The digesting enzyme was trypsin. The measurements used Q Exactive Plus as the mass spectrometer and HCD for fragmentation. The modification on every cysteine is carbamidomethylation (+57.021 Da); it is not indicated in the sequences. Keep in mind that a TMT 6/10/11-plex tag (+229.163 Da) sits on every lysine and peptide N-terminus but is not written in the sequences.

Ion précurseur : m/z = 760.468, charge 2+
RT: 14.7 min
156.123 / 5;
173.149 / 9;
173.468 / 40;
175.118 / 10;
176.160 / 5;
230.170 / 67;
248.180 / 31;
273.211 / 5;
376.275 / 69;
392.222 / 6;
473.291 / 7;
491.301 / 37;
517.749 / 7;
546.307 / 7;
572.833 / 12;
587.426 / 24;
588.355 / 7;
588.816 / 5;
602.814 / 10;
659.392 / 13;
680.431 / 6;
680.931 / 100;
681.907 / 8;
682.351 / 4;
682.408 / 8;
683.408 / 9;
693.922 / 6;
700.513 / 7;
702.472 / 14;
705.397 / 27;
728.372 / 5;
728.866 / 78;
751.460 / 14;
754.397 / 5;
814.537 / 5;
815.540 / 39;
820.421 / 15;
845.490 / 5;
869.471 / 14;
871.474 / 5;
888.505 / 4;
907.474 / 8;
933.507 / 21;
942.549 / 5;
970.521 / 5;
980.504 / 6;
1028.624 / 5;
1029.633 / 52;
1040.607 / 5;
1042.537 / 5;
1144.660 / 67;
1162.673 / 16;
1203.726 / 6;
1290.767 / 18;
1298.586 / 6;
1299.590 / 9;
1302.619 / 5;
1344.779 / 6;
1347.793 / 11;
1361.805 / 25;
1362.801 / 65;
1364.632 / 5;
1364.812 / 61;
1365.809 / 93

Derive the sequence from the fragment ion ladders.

Precursor m/z 760.468 at 2+ works out to 1518.921 Da neutral mass.

y series | from C-terminus | start H2O + H+ (19.018):
y1 376.275: +357.257 = K(+229.16)
y2 491.301: +115.026 = D
y4 705.397: +214.096 = perhaps D + V (order unknown)
y5 820.421: +115.024 = D
y6 933.507: +113.086 = L/I
Last y -> MH+ (whole peptide): 586.42 = K(+229.16) with the terminal +229.16

From the N-terminus, the b series, with one proton (1.007) as its origin:
b1 587.426: +586.419 = K(+229.16) with the terminal +229.16
b2 700.513: +113.087 = L/I
b3 815.540: +115.027 = D
b5 1029.633: +214.093 = perhaps D + V (order unknown)
b6 1144.660: +115.027 = D
Remainder from the last b ion to MH+ minus water: 357.26 = K(+229.16)

The steps fix KLD<214.093>DK, where a mass stands for residues that they leave open. I and L are not distinguished.

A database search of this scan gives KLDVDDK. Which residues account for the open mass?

VD accounts for the 214.093 gap (calc. 214.095).
Its calculated mass is 1518.923 Da, and the precursor gives 1518.921.

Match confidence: 98%
Assignments:
* 230.170 = intact tag
* 376.275 = y1
* 473.291 = y2-H2O
* 491.301 = y2
* 572.833 = b6++
* 587.426 = b1
* 700.513 = b2
* 705.397 = y4
* 751.460 = precursor-H2O++
* 815.540 = b3
* 820.421 = y5
* 933.507 = y6
* 1029.633 = b5
* 1144.660 = b6